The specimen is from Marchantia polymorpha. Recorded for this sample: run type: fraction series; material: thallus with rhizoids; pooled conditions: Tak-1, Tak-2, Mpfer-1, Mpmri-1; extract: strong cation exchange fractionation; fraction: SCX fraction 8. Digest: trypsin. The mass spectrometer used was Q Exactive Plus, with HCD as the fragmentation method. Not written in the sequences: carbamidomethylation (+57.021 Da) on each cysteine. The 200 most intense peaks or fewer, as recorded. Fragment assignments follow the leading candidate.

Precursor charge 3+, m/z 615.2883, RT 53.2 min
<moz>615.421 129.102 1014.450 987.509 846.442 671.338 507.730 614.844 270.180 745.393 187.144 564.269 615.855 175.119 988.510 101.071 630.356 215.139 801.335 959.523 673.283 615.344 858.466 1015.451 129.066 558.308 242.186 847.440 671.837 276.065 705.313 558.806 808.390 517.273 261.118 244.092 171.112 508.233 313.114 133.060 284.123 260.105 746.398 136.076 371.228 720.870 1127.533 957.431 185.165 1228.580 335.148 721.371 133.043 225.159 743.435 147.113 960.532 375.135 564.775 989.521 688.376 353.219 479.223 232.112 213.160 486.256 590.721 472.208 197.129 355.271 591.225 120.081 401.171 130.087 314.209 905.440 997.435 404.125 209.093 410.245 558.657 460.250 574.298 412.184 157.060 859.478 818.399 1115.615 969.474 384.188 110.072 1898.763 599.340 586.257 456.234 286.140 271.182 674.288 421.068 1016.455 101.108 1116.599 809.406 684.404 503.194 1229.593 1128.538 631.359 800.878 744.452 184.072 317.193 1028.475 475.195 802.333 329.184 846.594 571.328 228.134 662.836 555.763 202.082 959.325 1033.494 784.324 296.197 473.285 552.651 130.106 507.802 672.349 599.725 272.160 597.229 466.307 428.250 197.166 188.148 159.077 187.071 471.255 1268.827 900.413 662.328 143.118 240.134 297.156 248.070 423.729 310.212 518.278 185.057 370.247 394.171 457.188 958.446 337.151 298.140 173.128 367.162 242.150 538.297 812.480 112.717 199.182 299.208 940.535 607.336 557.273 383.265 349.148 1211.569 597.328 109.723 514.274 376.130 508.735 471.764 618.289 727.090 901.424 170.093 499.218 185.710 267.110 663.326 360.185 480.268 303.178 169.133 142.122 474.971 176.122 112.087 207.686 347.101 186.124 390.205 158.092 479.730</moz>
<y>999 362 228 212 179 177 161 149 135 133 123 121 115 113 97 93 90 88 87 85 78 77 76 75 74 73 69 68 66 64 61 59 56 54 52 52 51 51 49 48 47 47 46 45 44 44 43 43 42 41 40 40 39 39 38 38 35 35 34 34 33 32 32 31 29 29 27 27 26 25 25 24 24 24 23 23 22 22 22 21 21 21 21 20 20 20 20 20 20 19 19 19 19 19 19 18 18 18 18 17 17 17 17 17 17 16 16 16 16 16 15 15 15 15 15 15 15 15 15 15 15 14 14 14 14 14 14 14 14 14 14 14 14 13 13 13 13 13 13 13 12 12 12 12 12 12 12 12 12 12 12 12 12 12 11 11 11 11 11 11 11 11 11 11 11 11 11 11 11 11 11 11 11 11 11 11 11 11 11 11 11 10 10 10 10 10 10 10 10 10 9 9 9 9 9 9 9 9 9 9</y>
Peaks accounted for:
175.12 → y1 +R
335.15 → y2 +C
472.21 → y3 +H
586.26 → y4 +N
673.28 → y5 +S
337.15 → y5++
801.34 → y6 +Q
401.17 → y6++
900.41 → y7 +V
957.43 → y8 +G
479.22 → y8++
1014.45 → y9 +G
507.73 → y9++
1127.53 → y10 +I
564.27 → y10++
1228.58 → y11 +T
671.34 → y12++ +I
720.87 → y13++ +V
800.88 → y14++ +C
129.07 → b2 +GA
244.09 → b3 +D
404.13 → b4 +C
503.19 → b5 +V
158.09 → y1-NH3
784.32 → y6-NH3
997.44 → y9-NH3
499.22 → y9-NH3++
555.76 → y10-NH3++
1211.57 → y11-NH3
662.33 → y12-H2O++
662.84 → y12-NH3++
101.07 → a2
376.13 → a4
475.20 → a5
228.13 → int(IGG)
272.16 → int(TIG)
296.20 → int(VIT-H2O)
314.21 → int(VIT)
329.18 → int(TIGG)
347.10 → int(ADC)
375.14 → int(DCV)
110.07 → imm. H
112.09 → imm. R-NH3
133.04 → imm. C(cam)
176.12 → y1 isotope
479.73 → y8++ isotope
508.23 → y9++ isotope
508.74 → y9++ 2nd isotope
564.78 → y10++ isotope
671.84 → y12++ isotope
674.29 → y5 isotope
721.37 → y13++ isotope
802.33 → y6 isotope
901.42 → y7 isotope
1015.45 → y9 isotope
1016.46 → y9 2nd isotope
1128.54 → y10 isotope
1229.59 → y11 isotope
Ranking:
* GADCVITIGGVQSNHCR (0.99)
Modifications: only the fixed ones
Elemental formula: C73H122N26O26S2
Mass error: -1.9 ppm
Share of listed intensity explained: 29%
Bond coverage: 15 of 16
Measured neutral mass: 1842.843 Da